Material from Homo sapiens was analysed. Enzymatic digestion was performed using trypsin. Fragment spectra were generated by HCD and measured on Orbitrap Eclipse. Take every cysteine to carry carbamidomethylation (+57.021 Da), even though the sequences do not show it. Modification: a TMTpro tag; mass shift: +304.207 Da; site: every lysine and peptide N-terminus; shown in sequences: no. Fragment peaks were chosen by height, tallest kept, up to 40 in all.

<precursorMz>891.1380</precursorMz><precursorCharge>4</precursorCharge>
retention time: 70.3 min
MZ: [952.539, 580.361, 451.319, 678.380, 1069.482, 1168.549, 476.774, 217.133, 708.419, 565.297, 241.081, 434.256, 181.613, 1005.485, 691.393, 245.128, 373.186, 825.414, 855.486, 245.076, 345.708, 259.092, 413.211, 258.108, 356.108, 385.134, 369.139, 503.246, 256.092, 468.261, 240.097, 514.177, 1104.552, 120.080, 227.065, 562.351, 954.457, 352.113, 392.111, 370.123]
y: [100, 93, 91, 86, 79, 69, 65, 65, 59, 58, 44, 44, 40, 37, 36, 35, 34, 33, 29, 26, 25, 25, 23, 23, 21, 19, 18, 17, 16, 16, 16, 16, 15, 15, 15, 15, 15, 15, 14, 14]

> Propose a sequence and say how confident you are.
EMLM(+15.99)EDVGS(+79.97)EEEQEEEDEAPFQEK (confident)

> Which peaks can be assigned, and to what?
120.080 Imm-F, 217.133 int(PF-CO), 227.065 int(ED-H2O), 240.097 int(EQ-H2O), 241.081 int(EE-H2O), 245.076 int(ED), 245.128 int(PF), 258.108 int(EQ), 259.092 int(EE), 345.708 y3-H2O²⁺, 373.186 int(PFQ), 392.111 int(M(+15.99)ED), 434.256 b1, 451.319 y1, 468.261 y5-NH3²⁺, 476.774 y5²⁺, 562.351 y2-H2O, 565.297 b2, 580.361 y2, 678.380 b3, 691.393 y3-NH3, 708.419 y3, 825.414 b4, 855.486 y4, 952.539 y5, 954.457 b5, 1005.485 b6-CH4SO, 1069.482 b6, 1104.552 b7-CH4SO, 1168.549 b7